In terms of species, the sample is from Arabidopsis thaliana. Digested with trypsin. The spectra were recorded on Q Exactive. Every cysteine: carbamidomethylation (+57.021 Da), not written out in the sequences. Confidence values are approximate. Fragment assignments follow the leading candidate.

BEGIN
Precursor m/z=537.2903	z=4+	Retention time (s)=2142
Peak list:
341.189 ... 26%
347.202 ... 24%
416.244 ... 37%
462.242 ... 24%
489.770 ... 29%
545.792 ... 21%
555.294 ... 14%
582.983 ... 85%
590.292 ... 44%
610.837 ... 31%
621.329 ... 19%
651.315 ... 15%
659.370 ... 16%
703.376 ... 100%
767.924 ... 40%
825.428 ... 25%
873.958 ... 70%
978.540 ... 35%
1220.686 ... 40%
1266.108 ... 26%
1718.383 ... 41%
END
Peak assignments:
y6	703.376
y14+++	582.983
y14++	873.958
y5	590.292
y12++	767.924
y10	1220.686
y7++	416.244
y8	978.540
y10++	610.837
y8++	489.770
y13++	825.428
y3	347.202
Peptide: TALNPDKWLEFKLQDTAR (99%)
Elemental formula: C97H152N26O29
Calculated mass: 2145.1219 Da
Precursor mass error: +4.8 ppm
Intensity explained: 73%
Cleavages seen: 9 of 17
Source protein: NADH-cytochrome b5 reductase-like protein (CBR2, P83291)
Location: 71-88
Species: Arabidopsis thaliana
Measured neutral mass: 2145.132 Da